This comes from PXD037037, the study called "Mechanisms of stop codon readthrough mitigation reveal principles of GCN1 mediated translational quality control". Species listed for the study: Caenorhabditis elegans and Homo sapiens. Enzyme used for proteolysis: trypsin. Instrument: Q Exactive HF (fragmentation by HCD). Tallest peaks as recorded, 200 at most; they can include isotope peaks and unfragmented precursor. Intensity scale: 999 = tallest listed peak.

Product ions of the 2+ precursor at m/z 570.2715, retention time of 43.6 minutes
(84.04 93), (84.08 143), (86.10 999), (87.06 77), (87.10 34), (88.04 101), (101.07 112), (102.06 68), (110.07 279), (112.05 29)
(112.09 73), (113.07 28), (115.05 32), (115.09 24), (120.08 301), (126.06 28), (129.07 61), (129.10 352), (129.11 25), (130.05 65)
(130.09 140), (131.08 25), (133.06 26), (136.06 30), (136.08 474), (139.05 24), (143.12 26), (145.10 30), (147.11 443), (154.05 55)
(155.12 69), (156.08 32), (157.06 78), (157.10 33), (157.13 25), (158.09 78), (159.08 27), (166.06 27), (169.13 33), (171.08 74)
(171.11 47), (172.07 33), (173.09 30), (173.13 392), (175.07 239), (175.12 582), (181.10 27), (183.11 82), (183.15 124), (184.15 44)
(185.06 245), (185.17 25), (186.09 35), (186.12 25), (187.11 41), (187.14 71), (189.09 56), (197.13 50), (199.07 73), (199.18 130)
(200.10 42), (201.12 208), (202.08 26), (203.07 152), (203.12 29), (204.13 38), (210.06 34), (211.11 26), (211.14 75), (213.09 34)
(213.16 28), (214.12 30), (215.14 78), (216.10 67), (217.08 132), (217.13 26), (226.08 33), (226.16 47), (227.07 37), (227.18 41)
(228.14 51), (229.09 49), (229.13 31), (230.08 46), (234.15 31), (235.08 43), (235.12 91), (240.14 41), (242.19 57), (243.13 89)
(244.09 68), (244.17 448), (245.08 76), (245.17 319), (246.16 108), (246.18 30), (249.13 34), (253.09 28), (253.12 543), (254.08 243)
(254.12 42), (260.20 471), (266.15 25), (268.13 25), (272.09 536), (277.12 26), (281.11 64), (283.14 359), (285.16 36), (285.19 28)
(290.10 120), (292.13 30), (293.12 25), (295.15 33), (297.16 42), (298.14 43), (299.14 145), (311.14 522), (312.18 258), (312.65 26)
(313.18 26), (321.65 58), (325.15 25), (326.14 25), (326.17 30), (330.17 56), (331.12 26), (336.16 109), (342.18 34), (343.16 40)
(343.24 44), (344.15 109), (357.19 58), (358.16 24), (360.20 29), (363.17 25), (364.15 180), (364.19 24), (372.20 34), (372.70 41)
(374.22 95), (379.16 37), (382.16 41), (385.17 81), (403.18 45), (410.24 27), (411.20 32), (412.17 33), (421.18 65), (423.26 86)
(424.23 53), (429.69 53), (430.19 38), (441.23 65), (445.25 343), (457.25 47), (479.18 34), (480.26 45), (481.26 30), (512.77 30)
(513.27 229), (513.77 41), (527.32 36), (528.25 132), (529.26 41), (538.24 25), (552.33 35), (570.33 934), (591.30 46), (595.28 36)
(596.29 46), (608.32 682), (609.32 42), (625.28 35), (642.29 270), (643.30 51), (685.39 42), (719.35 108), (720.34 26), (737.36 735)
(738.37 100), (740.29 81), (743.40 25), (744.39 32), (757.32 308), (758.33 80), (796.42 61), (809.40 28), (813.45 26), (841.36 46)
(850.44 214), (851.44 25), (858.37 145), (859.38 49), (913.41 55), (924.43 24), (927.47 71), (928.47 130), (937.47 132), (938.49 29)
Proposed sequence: DSSLEYAQAR (prob. 99%)
Molecular formula: C47H74N14O19 | Intensity explained: 33% | Cleavages seen: 8 of 9 | Protein: Putative syntaxin-5 (syx-5, Q20797) | Taxon: Caenorhabditis elegans | Neutral mass: 1138.528 Da
Annotated peaks:
84.04  imm(E-H2O)
86.10  imm(L/I)
87.10  imm(L/I) iso1
88.04  a1
101.07  imm(Q)
102.06  imm(E)
112.09  imm(R-NH3)
129.11  imm(R)
136.08  imm(Y)
158.09  y1-NH3
175.07  a2
175.12  y1
185.06  b2-H2O
203.07  b2
229.13  y2-NH3
246.16  y2
272.09  b3-H2O
290.10  b3
330.17  int(SLE)
357.19  y3-NH3
364.15  int(EYA)
374.22  y3
385.17  b4-H2O
403.18  b4
445.25  y4
608.32  y5
609.32  y5 iso1
719.35  y6-H2O
737.36  y6
738.37  y6 iso1
850.44  y7
851.44  y7 iso1
937.47  y8
938.49  y8 iso1